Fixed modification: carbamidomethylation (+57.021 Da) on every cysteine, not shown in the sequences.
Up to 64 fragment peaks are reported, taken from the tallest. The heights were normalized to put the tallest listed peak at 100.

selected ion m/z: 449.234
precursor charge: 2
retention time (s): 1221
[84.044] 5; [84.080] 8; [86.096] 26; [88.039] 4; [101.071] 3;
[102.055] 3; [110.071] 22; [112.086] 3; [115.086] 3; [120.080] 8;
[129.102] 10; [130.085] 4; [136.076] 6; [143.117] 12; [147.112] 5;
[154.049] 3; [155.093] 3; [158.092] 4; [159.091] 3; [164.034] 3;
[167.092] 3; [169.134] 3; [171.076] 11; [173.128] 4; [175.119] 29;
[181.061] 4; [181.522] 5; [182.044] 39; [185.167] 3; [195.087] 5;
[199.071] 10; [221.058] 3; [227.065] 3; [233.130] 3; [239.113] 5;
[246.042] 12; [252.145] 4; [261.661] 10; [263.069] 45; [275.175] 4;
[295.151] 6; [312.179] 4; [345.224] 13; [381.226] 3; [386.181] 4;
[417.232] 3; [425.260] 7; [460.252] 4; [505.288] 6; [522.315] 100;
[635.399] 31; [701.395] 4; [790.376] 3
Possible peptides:
  DM[+15.9949]LPLHR: high, 99%
Chemical formula: C38H64N12O11S | Order taken from the database: D1-M2
Peak labels: y4+ (522.315); b2+ (263.069); y5+ (635.399); y1+ (175.119); imm(L/I) (86.096); imm(H) (110.071); y4++ (261.661); b2-CH4SO+ (199.071); y3+ (425.260); y4-NH3+ (505.288); y2-NH3+ (295.151); a1+ (88.039); y1-NH3+ (158.092); y2+ (312.179); precursor-CH4SO++ (417.232); imm(R-NH3) (112.086)

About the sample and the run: Organism of origin: Toxoplasma gondii ME49. Experimental condition: strain: ME49; extract: in-gel tryptic digest. Digestion was done with trypsin. Instrument: Orbitrap Eclipse.